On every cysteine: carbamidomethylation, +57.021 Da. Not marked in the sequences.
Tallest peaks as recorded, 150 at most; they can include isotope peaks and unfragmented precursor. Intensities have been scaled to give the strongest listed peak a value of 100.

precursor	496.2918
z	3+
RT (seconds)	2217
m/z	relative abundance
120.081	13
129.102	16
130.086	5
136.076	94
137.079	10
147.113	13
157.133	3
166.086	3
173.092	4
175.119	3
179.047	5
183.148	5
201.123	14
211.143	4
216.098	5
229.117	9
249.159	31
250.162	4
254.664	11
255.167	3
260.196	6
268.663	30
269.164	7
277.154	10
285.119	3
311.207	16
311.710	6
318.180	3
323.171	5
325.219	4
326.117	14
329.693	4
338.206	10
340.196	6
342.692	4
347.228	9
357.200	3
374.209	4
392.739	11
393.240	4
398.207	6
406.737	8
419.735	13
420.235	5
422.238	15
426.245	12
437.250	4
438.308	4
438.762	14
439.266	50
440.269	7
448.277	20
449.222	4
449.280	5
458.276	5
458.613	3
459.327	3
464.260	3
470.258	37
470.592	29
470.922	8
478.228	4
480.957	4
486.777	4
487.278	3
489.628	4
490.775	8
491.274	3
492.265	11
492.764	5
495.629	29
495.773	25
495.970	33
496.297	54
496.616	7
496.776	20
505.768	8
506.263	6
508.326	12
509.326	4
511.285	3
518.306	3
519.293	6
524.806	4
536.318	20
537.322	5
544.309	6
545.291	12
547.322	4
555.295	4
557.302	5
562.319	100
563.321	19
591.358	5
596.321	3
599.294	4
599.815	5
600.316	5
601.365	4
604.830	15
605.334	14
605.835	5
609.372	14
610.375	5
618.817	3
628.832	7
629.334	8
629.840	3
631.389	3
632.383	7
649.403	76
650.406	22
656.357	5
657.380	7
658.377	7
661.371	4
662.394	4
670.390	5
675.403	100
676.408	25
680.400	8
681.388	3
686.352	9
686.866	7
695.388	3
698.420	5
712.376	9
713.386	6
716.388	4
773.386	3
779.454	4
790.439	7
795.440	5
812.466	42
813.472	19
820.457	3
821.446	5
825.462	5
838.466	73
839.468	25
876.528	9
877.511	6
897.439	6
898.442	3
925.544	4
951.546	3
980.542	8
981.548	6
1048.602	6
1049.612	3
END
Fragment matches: y1-H2O = 129.102 | y1-NH3 = 130.086 | Y immonium = 136.076 | Y immonium iso1 = 137.079 | y1 = 147.113 | internal PL-CO = 183.148 | internal SL = 201.123 | internal PL = 211.143 | internal NT = 216.098 | internal LY-CO = 249.159 | internal LY-CO iso1 = 250.162 | y2 = 260.196 | b5^2 = 268.663 | b5^2 iso1 = 269.164 | internal LY = 277.154 | b3-NH3 = 323.171 | y6-NH3^2 = 329.693 | y6^2 = 338.206 | b3 = 340.196 | y3 = 347.228 | internal PLY = 374.209 | b7^2 = 406.737 | y7^2 = 419.735 | y7^2 iso1 = 420.235 | b4-NH3 = 422.238 | internal KVPL = 438.308 | b4 = 439.266 | b4 iso1 = 440.269 | y4 = 448.277 | y4 iso1 = 449.280 | y12^3 = 458.276 | y12^3 iso1 = 458.613 | a5 = 508.326 | a5 iso1 = 509.326 | b5-H2O = 518.306 | b5-NH3 = 519.293 | y9^2 = 524.806 | b5 = 536.318 | b5 iso1 = 537.322 | y5-H2O = 544.309 | y5-NH3 = 545.291 | y5 = 562.319 | y5 iso1 = 563.321 | b6-H2O = 631.389 | b6 = 649.403 | b6 iso1 = 650.406 | y6-NH3 = 658.377 | y6 = 675.403 | y6 iso1 = 676.408 | internal PKVPLY = 698.420 | b7-NH3 = 795.440 | b7 = 812.466 | b7 iso1 = 813.472 | y7-H2O = 820.457 | y7-NH3 = 821.446 | y7 = 838.466 | y7 iso1 = 839.468 | b8 = 925.544 | y8 = 951.546 | y9 = 1048.602 | y9 iso1 = 1049.612
Possible peptides:
1. NPKVPLYLNTSLK (confidence 0.99)
PTMs: none; Elemental formula: C69H115N17O19; Calculated mass: 1485.8555 Da; Precursor error: -1.3 ppm; Intensity explained: 59%

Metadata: The sample: run type: standard. The experiment used HCD for fragmentation. Origin: chemical peptide synthesis.